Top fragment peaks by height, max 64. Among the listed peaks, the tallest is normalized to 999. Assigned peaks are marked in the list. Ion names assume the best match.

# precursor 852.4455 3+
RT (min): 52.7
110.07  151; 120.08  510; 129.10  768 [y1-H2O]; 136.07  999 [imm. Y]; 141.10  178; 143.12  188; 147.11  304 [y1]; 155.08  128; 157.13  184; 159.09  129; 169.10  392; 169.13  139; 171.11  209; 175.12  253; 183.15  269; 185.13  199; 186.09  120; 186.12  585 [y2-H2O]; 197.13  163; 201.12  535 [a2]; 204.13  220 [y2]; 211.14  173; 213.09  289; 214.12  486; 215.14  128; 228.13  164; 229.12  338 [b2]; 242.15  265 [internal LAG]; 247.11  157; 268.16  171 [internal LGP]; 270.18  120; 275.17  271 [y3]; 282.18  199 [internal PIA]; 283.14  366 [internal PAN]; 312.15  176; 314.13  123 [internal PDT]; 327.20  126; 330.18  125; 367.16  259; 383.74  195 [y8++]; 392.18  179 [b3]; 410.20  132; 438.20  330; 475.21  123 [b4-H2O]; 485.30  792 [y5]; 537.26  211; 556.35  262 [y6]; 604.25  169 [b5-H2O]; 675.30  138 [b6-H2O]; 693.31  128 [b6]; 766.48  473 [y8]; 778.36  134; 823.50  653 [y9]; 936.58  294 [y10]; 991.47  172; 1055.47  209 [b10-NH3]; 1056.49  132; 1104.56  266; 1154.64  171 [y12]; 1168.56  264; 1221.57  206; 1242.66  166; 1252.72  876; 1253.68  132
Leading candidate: DIYTEAPANPDTLSMLGPIAPLAGK (90%)
PTMs: none; Theoretical neutral mass: 2554.2989 Da; Matched intensity: 51%; Cleavages seen: 12 of 24; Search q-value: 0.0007

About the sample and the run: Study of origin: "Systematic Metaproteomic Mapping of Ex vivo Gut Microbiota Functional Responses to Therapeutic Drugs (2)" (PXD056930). Enzyme: trypsin. Which instrument and fragmentation? Orbitrap Exploris 480 and HCD.